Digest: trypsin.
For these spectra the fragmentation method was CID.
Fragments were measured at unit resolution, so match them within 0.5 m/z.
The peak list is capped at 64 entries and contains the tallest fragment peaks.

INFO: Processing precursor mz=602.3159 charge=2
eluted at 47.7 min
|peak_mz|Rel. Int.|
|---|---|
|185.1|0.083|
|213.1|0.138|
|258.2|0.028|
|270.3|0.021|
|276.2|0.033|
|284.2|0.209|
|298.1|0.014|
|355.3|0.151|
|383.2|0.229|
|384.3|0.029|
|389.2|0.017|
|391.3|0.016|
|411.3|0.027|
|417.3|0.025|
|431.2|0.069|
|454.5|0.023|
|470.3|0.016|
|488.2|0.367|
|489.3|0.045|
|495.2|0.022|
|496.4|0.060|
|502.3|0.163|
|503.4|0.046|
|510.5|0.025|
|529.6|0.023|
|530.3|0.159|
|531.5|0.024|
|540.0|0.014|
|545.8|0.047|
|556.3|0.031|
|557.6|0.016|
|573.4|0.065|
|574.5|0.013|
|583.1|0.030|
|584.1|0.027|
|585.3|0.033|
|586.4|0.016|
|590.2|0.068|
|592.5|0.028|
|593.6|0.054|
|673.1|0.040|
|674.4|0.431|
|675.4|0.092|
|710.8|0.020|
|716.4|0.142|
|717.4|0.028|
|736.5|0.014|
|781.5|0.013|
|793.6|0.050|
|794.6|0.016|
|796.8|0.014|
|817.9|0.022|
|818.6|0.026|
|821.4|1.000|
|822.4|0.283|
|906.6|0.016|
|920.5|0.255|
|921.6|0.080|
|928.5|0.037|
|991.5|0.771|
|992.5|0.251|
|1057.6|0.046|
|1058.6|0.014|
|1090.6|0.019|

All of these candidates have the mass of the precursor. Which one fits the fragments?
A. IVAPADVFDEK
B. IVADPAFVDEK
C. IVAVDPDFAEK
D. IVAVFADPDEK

Answer: D
The b and y ions that match come to 11 for A, 11 for B, 14 for C and 18 for D.

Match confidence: 0.99
Ion assignments: 185.1: a2, 213.1: b2, 258.2: y2-H2O, 276.2: y2, 284.2: b3, 355.3: a4, 383.2: b4, 384.3: b4 iso1, 411.3: y7^2, 488.2: y4, 489.3: y4 iso1, 496.4: y9^2, 502.3: a5, 530.3: b5, 531.5: b5 iso1, 545.8: y10^2, 573.4: a6, 585.3: y5-H2O, 674.4: y6, 675.4: y6 iso1, 716.4: b7, 717.4: b7 iso1, 821.4: y7, 822.4: y7 iso1, 920.5: y8, 921.6: y8 iso1, 928.5: b9, 991.5: y9, 992.5: y9 iso1, 1057.6: b10, 1058.6: b10 iso1